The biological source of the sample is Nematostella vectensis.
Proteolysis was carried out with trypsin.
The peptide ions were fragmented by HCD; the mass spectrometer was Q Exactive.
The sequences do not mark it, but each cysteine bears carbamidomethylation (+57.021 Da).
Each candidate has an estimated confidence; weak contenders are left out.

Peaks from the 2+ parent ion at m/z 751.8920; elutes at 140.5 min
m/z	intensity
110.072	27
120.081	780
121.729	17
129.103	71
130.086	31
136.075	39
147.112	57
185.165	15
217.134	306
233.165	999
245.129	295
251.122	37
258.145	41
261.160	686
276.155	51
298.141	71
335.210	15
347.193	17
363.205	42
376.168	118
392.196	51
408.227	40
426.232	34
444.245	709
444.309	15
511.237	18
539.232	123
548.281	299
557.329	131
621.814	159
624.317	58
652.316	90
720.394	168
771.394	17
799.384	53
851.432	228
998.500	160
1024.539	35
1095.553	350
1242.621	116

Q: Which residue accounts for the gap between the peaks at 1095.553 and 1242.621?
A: The residue matching the gap of 147.068 is phenylalanine (F), residue mass 147.068.

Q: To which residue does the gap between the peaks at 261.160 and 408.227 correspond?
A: The spacing comes out at 147.067. That corresponds to phenylalanine (F), residue mass 147.068.

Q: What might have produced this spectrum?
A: {"FIFPFMYLPAEK": "99%"}

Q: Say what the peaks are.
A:
y1	147.112
y2	276.155
y3	347.193
y4	444.245
y5	557.329
y6	720.394
y7	851.432
y8	998.500
y9	1095.553
y9²⁺	548.281
y10	1242.621
y10²⁺	621.814
b2	261.160
b3	408.227
y1-H2O	129.103
y1-NH3	130.086
y2-H2O	258.145
y4-H2O	426.232
a2	233.165
internal FP-CO	217.134
internal FP	245.129
internal PAE	298.141
internal PFM	376.168
internal FPF	392.196
internal PFMY	539.232
internal PFMYL	652.316
imm. F	120.081
imm. Y	136.075

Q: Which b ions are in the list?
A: b2 and b3.

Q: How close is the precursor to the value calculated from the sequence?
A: Using the theoretical m/z of 751.8912, one obtains an error of +1.0 ppm.

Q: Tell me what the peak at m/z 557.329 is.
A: m/z 557.329 represents y5, namely the last 5 residues (LPAEK), charge 1+.